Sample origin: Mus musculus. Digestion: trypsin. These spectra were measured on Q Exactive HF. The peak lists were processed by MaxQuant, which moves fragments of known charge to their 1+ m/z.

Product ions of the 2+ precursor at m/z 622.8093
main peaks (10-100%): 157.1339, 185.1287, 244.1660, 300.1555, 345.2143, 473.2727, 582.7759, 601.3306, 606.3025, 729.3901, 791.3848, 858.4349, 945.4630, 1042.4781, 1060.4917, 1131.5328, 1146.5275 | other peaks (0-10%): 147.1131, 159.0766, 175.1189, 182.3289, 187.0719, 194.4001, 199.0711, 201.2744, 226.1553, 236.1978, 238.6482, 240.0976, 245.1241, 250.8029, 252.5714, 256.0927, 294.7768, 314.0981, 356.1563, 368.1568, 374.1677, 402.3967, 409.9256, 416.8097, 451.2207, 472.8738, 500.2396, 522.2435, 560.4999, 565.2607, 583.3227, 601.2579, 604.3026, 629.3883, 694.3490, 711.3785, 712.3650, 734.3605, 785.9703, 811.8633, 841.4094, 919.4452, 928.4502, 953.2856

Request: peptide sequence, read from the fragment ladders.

The precursor appears at m/z 622.8093 with charge 2+; its neutral mass is 1243.604 Da.

Beginning at water plus a proton (19.018), read the y ions from the C-terminus:
y1 147.1131: +128.0953 = K
y2 244.1660: +97.0529 = P
y3 345.2143: +101.0483 = T
y4 473.2727: +128.0584 = Q
y5 601.3306: +128.0579 = Q
y6 729.3901: +128.0595 = Q
y7 858.4349: +129.0448 = E
y8 945.4630: +87.0281 = S
y9 1060.4917: +115.0287 = D
y10 1131.5328: +71.0411 = A
Gap from the last y ion to MH+: 113.08 = L/I

b-ion ladder, read starting at the N-terminus, from a single proton (1.007):
b2 185.1287: +184.1214 = maybe A + L/I; order not shown
b3 300.1555: +115.0268 = D

LADSEQQQTPK matches; calculated mass 1243.604 Da. Telling L from I takes more than these masses.

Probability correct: 0.99
Peak labels: y1 = 147.1131 | y2 = 244.1660 | y3 = 345.2143 | y4 = 473.2727 | y5 = 601.3306 | y6 = 729.3901 | y7 = 858.4349 | y8 = 945.4630 | y9 = 1060.4917 | y10 = 1131.5328 | b2 = 185.1287 | b3 = 300.1555 | y2-H2O = 226.1553 | y5-H2O = 583.3227 | y6-H2O = 711.3785 | y6-NH3 = 712.3650 | y7-NH3 = 841.4094 | y9-H2O = 1042.4781 | a2 = 157.1339 | AD-CO internal = 159.0766 | AD internal = 187.0719